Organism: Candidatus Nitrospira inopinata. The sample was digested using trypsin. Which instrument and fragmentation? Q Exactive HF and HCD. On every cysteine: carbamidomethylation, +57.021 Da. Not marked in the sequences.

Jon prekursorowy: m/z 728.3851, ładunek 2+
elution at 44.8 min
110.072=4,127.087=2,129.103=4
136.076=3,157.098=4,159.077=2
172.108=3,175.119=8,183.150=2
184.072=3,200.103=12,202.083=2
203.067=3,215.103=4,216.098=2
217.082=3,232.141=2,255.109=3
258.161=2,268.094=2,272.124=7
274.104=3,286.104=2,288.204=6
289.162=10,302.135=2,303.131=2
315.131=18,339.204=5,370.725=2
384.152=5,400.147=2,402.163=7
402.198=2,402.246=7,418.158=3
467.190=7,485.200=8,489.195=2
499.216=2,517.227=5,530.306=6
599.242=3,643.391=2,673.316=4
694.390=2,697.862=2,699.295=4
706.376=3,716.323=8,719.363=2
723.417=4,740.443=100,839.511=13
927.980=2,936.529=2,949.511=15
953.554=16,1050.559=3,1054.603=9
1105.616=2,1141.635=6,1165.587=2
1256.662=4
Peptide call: (carb)-GVDSTNVPIQLGGR
Estimated confidence: fairly confident
Calculated mass: 1454.7478 Da | Bond coverage: 12 of 13 | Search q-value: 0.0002 | Neutral mass: 1454.756 Da
Peak assignments:
110.072=4 "?",127.087=2 "?",129.103=4 "?"
136.076=3 "?",157.098=4 "?",159.077=2 "?"
172.108=3 "a2",175.119=8 "y1",183.150=2 "?"
184.072=3 "?",200.103=12 "b2",202.083=2 "?"
203.067=3 "internal DS",215.103=4 "internal VD",216.098=2 "internal TN"
217.082=3 "?",232.141=2 "y2",255.109=3 "?"
258.161=2 "?",268.094=2 "?",272.124=7 "?"
274.104=3 "?",286.104=2 "?",288.204=6 "?"
289.162=10 "y3",302.135=2 "internal VDS",303.131=2 "internal STN"
315.131=18 "b3",339.204=5 "internal PIQ",370.725=2 "y7^2"
384.152=5 "b4-H2O",400.147=2 "?",402.163=7 "b4"
402.198=2 "internal STNV",402.246=7 "y4",418.158=3 "internal DSTN"
467.190=7 "?",485.200=8 "b5-H2O",489.195=2 "?"
499.216=2 "?",517.227=5 "?",530.306=6 "y5"
599.242=3 "b6-H2O",643.391=2 "y6",673.316=4 "?"
694.390=2 "?",697.862=2 "?",699.295=4 "b7-NH3"
706.376=3 "?",716.323=8 "b7",719.363=2 "?"
723.417=4 "y7-NH3",740.443=100 "y7",839.511=13 "y8"
927.980=2 "?",936.529=2 "y9-NH3",949.511=15 "?"
953.554=16 "y9",1050.559=3 "?",1054.603=9 "y10"
1105.616=2 "?",1141.635=6 "y11",1165.587=2 "?"
1256.662=4 "y12"